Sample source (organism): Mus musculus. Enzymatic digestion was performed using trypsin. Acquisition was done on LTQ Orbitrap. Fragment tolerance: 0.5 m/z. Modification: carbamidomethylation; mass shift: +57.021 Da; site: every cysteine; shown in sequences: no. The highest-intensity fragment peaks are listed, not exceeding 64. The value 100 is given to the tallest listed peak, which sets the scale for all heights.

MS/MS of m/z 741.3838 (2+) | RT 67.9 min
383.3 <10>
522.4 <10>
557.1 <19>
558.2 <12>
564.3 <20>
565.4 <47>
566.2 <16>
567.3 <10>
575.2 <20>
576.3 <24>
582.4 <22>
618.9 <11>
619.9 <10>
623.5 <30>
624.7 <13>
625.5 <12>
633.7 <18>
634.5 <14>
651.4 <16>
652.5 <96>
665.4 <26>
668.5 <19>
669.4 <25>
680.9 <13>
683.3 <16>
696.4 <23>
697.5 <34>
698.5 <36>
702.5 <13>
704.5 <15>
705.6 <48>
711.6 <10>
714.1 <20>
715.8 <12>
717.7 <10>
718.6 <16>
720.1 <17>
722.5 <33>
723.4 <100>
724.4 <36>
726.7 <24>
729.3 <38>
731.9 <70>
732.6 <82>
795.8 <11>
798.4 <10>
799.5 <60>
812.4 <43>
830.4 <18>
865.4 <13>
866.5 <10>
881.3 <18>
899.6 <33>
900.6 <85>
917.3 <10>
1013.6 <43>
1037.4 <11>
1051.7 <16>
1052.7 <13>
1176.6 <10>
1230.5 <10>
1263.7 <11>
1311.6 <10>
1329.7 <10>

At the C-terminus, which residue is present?
K (lysine).

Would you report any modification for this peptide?
The answer is yes: a heavy SILAC label on K13.

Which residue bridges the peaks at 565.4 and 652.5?
Here the gap is 87.1, a match for serine (S) with its residue mass of 87.0.

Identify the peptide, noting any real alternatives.
FASYLTFSPSEVK[Label:13C(6)] (99%)

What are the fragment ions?
ion	m/z
y5	565.4
y6	652.5
y7	799.5
y8	900.6
y9	1013.6
y11	1263.7
b5	582.4
b6	683.3
b7	830.4
b12	1329.7
b6-H2O	665.4
b8-H2O	899.6
prec-H2O++	732.6

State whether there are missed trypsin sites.
Missed cleavages: none.

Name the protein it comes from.
Delta-1-pyrroline-5-carboxylate synthase (Aldh18a1, Q9Z110), residues 650 to 662.

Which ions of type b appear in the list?
b5, b6, b7 and b12.

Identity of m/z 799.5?
The m/z 799.5 peak is y7, meaning the last 7 residues (FSPSEVK), charge 1+.